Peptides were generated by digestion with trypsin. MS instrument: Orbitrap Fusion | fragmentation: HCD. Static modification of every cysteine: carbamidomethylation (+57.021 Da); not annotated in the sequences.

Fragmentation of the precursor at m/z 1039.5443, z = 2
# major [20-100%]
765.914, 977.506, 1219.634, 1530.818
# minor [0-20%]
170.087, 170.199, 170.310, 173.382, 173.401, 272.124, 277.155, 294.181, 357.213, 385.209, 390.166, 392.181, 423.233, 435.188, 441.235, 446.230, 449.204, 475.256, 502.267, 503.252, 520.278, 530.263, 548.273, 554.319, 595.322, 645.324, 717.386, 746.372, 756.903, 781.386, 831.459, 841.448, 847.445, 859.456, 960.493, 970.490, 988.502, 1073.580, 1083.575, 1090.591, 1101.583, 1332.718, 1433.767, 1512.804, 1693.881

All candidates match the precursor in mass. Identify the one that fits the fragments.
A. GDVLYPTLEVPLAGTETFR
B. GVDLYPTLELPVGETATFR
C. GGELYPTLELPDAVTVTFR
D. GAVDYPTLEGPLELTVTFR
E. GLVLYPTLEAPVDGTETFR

GVDLYPTLELPVGETATFR, option B.

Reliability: 0.99
Annotated peaks: b3 = 272.124, int. LY = 277.155, a4 = 357.213, b4 = 385.209, int. DLY = 392.181, y3 = 423.233, int. PTLE = 441.235, int. LYPT = 475.256, a5 = 520.278, b5-H2O = 530.263, b5 = 548.273, int. PTLEL = 554.319, y5 = 595.322, b6 = 645.324, y13(2+) = 717.386, b7 = 746.372, y14-H2O(2+) = 756.903, y14(2+) = 765.914, y7 = 781.386, a8 = 831.459, b8-H2O = 841.448, y15(2+) = 847.445, b8 = 859.456, b9-H2O = 970.490, y9 = 977.506, b9 = 988.502, b10-H2O = 1083.575, y10 = 1090.591, b10 = 1101.583, y11 = 1219.634, y12 = 1332.718, y13 = 1433.767, y14-H2O = 1512.804, y14 = 1530.818, y15 = 1693.881